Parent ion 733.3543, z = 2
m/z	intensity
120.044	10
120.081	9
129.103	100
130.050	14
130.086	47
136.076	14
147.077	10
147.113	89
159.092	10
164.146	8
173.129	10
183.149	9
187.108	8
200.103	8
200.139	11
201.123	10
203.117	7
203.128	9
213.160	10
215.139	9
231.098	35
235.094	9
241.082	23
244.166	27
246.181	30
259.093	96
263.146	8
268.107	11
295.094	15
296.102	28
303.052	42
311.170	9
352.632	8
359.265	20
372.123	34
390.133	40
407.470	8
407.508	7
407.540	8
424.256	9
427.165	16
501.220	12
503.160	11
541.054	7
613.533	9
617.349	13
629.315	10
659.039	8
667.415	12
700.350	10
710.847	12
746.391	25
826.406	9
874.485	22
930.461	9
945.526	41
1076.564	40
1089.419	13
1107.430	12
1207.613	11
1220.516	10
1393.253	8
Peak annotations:
mz,ion
147.113,y1 +K
246.181,y2 +V
359.265,y3 +L
617.349,y5 +EE
746.391,y6 +E
874.485,y7 +K
945.526,y8 +A
1076.564,y9 +M
1207.613,y10 +M
259.093,b2 +EE
390.133,b3 +M
1107.430,b9
1220.516,b10 +L
129.103,y1-H2O
130.086,y1-NH3
241.082,b2-H2O
372.123,b3-H2O
503.160,b4-H2O
1089.419,b9-H2O
231.098,a2
200.139,internal AK
213.160,internal LV
501.220,internal EEEL
Peptide candidates:
- EEMMAKEEELVK [99%]
Modifications: none | Formula: C61H104N14O23S2 | Calculated mass: 1464.6840 Da | Backbone bonds with an ion: 9 of 11 | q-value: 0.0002 | Protein match: Myosin-9 (MYH9, P35579) | Species: Homo sapiens | Specificity: one end was not made by the enzyme | Stretches of unproven order: none

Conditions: Sample organism: Homo sapiens. Sample conditions: material: organoid conditioned medium; treatment: forskolin; dose: 10 µM; time: 24 h secretion after 5 days differentiation; extract: 10 kDa filtrate, endogenous peptides. Protein digestion was performed with trypsin. The instrument in this experiment was Q Exactive HF; ions were fragmented by HCD.